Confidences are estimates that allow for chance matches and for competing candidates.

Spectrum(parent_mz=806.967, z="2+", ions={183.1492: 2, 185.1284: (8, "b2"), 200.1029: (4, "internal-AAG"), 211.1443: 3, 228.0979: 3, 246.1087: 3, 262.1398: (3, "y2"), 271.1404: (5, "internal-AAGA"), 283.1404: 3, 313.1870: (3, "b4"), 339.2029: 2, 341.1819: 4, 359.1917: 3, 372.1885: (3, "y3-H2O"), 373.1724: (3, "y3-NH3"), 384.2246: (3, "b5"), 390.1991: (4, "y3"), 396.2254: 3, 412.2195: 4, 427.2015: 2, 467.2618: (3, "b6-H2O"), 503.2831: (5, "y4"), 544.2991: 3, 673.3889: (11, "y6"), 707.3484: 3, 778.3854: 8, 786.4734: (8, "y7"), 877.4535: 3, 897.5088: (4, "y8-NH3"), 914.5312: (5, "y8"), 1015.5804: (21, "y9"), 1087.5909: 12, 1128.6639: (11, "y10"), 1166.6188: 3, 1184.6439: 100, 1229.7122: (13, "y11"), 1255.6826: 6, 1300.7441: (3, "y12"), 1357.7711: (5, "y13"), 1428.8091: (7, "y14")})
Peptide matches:
1) IAAGATLTQLGLLQDK: 99%
Modifications: none | Calculated mass: 1611.9196 Da | Cleavages seen: 12 of 15 | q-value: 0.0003 | From protein: Pyruvate carboxylase 2 (PYC2, P32327) | Residues: 336-351 | Taxon: Saccharomyces cerevisiae | Precursor neutral mass: 1611.919 Da | Termini: one end was not made by the enzyme | Order not fixed by the main ion series: I1-A2, G11-L12, D15-K16

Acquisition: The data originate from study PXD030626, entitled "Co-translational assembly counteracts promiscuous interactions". The sample was taken from Saccharomyces cerevisiae. The protein sample was treated with trypsin for digestion. The measurements were made on Orbitrap Fusion Lumos. Multiply charged fragments may be listed at their singly charged m/z, since the data were charge-deconvoluted.